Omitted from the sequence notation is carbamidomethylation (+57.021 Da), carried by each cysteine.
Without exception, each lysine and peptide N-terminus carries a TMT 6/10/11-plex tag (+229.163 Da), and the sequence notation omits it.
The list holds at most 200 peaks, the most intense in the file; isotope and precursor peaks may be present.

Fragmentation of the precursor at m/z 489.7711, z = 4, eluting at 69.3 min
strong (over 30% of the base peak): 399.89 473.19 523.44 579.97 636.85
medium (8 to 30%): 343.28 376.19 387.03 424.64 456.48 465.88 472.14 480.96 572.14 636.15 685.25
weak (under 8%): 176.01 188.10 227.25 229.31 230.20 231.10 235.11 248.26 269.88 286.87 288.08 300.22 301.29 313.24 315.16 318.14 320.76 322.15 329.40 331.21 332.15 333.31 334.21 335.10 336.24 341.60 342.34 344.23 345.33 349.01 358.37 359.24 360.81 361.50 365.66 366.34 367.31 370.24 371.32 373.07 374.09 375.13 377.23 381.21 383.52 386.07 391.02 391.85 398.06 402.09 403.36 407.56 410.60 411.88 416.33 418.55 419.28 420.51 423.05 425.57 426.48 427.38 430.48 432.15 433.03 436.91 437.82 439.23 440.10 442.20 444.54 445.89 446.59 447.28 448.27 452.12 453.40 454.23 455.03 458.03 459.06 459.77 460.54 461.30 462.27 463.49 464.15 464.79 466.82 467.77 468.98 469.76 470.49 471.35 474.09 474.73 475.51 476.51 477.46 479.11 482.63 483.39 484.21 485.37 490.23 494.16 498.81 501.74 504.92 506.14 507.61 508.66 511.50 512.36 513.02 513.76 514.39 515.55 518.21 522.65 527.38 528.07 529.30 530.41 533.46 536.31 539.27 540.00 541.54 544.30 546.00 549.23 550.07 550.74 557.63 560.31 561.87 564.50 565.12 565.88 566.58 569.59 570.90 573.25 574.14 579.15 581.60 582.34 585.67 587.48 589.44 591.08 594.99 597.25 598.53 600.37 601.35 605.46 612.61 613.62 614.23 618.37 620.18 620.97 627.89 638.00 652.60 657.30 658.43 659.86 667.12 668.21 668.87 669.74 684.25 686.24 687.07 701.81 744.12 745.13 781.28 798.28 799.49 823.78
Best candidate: LDNILLDAEGHCK [near certain]
Modifications: only the fixed ones
Backbone bonds with an ion: 8 of 12
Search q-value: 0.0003
Neutral mass: 1955.055 Da
Residues the ladder does not order: L1-N3, G10-C12
Identified fragments: 579.97 -> y(8)²⁺; 399.89 -> b(5)²⁺; 523.44 -> y(7)²⁺; 636.15 -> y(9)²⁺; 424.64 -> y(9)³⁺; 685.25 -> b(4); 387.03 -> y(8)³⁺; 572.14 -> b(3); 376.19 -> y(1); 465.88 -> y(6)²⁺; 686.24 -> b(4) 13C; 549.23 -> b(8)²⁺; 573.25 -> b(3) 13C; 365.66 -> y(4)²⁺

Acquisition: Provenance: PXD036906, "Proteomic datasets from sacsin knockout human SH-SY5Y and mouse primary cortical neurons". Sample species: Mus musculus. Digestion protease: trypsin. The peptide ions were fragmented by CID. MS2 resolution: low (0.5 m/z tolerance).